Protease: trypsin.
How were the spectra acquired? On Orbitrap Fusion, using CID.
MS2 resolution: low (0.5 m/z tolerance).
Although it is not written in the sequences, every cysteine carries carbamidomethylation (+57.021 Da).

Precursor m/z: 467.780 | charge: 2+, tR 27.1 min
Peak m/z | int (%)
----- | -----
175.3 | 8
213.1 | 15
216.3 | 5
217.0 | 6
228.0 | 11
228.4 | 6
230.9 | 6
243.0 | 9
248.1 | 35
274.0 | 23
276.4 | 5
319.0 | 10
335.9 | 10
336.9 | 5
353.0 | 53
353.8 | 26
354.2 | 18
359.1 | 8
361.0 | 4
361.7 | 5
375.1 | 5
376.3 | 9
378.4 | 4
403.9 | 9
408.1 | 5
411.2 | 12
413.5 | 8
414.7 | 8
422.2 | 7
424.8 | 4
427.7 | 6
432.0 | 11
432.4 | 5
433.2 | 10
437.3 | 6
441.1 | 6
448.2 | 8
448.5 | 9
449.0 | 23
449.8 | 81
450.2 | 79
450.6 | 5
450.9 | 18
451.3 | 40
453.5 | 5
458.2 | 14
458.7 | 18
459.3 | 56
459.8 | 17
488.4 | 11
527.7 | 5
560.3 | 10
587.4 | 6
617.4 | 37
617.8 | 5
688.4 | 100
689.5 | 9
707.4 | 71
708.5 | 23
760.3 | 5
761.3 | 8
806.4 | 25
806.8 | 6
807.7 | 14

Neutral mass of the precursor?
First m/z − 1.00728, then × 2: 933.545 Da.

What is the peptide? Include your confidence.
KVFGQTVR
Conf.: high, 99%

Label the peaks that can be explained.
y1 at 175.3, b2 at 228.0, y2 at 274.0, y7++ at 403.9, b4 at 432.0, precursor-H2O++ at 458.7, y5 or b5 at 560.3, y6 at 707.4, y6 iso1 at 708.5, b7 at 760.3, y7 at 806.4

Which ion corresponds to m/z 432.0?
What appears at m/z 432.0 is b4, namely the first 4 residues (KVFG), charge 1+.